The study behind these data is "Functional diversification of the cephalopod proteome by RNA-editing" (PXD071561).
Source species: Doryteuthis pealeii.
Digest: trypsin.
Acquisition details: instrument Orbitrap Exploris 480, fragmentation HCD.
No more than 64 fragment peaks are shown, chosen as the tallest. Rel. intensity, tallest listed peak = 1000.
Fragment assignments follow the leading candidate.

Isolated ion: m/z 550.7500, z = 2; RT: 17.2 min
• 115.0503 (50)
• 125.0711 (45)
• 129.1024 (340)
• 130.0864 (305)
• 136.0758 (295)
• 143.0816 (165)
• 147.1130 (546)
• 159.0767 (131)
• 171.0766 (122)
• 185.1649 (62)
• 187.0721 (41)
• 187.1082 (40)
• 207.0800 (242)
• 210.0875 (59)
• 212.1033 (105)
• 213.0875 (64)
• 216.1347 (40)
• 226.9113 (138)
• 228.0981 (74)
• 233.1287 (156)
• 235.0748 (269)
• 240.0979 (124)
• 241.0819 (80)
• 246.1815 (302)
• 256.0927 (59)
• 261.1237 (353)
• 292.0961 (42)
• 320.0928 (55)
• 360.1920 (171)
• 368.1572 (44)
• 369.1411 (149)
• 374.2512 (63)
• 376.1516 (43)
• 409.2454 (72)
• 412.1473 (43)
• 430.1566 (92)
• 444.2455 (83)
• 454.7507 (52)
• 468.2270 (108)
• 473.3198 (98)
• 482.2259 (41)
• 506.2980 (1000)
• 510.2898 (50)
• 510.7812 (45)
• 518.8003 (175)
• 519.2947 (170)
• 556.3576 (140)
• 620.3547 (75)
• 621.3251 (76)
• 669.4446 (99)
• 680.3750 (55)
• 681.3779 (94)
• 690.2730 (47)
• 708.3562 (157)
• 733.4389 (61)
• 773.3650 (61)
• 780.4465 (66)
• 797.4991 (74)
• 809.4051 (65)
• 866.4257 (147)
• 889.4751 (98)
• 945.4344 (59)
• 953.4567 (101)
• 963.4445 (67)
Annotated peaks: 147.1130 y1, 246.1815 y2, 409.2454 y3, 506.2980 y4, 621.3251 y5, 708.3562 y6, 809.4051 y7, 866.4257 y8, 953.4567 y9, 235.0748 b2, 292.0961 b3, 129.1024 y1-H2O, 130.0864 y1-NH3, 468.2270 y9-H2O^2, 171.0766 b2-CH4SO, 228.0981 b3-CH4SO, 207.0800 a2, 159.0767 int. GT, 213.0875 int. DP, 233.1287 int. PY-CO, 261.1237 int. PY, 360.1920 int. PYV, 376.1516 int. DPY, 136.0758 Y immonium
Leading candidate: M[Oxidation]SGTSDPYVK (confident, 99%)
Elemental formula: C46H73N11O18S
Calculated mass: 1099.4856 Da
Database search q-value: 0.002
Cleavage: one end was not made by the enzyme
Order not fixed by the main ion series: none